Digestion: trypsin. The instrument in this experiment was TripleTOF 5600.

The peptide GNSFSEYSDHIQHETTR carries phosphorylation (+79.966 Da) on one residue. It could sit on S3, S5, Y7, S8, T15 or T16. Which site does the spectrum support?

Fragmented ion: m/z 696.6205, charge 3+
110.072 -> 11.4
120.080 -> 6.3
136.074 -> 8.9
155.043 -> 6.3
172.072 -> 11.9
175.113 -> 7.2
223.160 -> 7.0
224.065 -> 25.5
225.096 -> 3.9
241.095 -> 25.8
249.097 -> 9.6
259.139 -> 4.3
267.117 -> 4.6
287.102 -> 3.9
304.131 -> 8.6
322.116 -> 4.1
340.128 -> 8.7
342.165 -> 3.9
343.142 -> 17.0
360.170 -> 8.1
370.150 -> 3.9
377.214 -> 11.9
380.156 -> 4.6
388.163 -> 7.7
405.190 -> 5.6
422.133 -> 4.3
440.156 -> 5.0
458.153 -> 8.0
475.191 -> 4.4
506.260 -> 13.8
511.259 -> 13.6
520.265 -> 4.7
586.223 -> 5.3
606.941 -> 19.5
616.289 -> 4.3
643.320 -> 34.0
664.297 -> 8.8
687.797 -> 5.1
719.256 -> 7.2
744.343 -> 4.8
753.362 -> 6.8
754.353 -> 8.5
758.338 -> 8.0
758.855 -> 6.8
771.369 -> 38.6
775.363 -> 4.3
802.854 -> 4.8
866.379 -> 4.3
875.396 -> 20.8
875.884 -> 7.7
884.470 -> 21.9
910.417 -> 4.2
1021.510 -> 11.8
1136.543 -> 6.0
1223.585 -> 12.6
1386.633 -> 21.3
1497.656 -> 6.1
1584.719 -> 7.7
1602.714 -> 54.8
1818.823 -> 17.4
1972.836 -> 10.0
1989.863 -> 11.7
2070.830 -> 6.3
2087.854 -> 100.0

Position of the modification: S3. Written out: GNS[+79.9663]FSEYSDHIQHETTR. Take y14++ at 875.396 and y13 at 1602.714: this evidence fits S3 and not S5. Take y14++ at 875.396, y11 at 1386.633 and y13 at 1602.714: this evidence fits S3 and not Y7. Take y14++ at 875.396, y11 at 1386.633 and y13 at 1602.714: this evidence fits S3 and not S8.

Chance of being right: 0.95
Annotation:
2087.85 → parent
1602.71 → y13
771.37 → y6
643.32 → y5
241.10 → b3-H3PO4
884.47 → y7
1386.63 → y11
875.40 → y14++
1818.82 → y15-H3PO4
506.26 → y4
511.26 → y8++
1223.59 → y10
172.07 → b2
377.21 → y3
1021.51 → y8
110.07 → immonium H
136.07 → immonium Y
340.13 → internal SDH
754.35 → y6-NH3
758.34 → y12++
388.16 → b4-H3PO4
1584.72 → y13-H2O
753.36 → y6-H2O
120.08 → immonium F
155.04 → b2-NH3
1497.66 → y12-H2O
1136.54 → y9
475.19 → b5-H3PO4
866.38 → y14-H2O++
259.14 → y2-NH3
322.12 → internal SDH-H2O